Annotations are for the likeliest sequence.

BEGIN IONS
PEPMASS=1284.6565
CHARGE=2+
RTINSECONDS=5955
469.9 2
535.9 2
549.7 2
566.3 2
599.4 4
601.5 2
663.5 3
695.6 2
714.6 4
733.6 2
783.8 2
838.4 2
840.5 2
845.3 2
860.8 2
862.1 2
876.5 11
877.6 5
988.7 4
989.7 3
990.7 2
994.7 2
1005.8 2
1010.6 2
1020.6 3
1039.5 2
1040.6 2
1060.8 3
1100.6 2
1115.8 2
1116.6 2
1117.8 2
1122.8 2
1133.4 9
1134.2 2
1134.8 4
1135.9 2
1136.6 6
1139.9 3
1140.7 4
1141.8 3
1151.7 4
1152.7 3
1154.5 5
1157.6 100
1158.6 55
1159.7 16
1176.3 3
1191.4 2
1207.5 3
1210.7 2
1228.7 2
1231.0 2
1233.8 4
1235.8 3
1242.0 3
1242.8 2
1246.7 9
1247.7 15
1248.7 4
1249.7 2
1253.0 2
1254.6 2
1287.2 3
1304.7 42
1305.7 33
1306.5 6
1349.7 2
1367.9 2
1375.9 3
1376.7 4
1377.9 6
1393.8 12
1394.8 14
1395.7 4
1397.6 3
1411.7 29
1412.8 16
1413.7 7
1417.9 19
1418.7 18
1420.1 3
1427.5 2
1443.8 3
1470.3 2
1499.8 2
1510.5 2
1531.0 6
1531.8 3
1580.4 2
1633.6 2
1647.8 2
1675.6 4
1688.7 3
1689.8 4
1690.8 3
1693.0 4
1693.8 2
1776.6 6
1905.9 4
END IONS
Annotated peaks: 663.5 -> y6, 876.5 -> y8, 877.6 -> y8 13C, 1010.6 -> a9, 1020.6 -> b9-H2O, 1140.7 -> y11-NH3, 1141.8 -> y11-NH3 13C, 1151.7 -> b10, 1152.7 -> b10 13C, 1157.6 -> y11, 1158.6 -> y11 13C, 1246.7 -> b11-H2O, 1247.7 -> b11-NH3, 1248.7 -> b11-NH3 13C, 1304.7 -> y12, 1305.7 -> y12 13C, 1393.8 -> b12-H2O, 1394.8 -> b12-NH3, 1395.7 -> b12-NH3 13C, 1411.7 -> b12, 1412.8 -> b12 13C, 1417.9 -> y13, 1418.7 -> y13 13C, 1531.0 -> y14, 1531.8 -> y14 13C, 1693.0 -> b15, 1693.8 -> b15 13C, 1905.9 -> b17
Interpretation: LYQMQESGTLLFPAINVNDSVTK
Confidence in the match: firm
Formula: C114H182N28O37S; Calculated monoisotopic mass: 2567.2941 Da; Mass error: +1.7 ppm; Cleavages seen: 6 of 22; Order not fixed by the main ion series: L1-T9, P13-I15, N16-V17, N18-K23

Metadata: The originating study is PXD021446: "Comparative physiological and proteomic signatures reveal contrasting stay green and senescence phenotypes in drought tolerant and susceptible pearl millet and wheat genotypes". Organisms in this study: Triticum aestivum and [Pennisetum] glaucum subsp. monodii. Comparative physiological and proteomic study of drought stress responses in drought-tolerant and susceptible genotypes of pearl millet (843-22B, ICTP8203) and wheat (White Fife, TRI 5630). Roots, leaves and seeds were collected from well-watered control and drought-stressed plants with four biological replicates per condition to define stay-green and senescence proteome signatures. Conditions of this sample: extract: total protein, SDS-PAGE pre-fractionated, in-gel tryptic digest. Digestion enzyme: trypsin. The instrument was LTQ Orbitrap Elite, and the fragmentation method was CID. Fragment masses are of low resolution, good to about 0.5 m/z.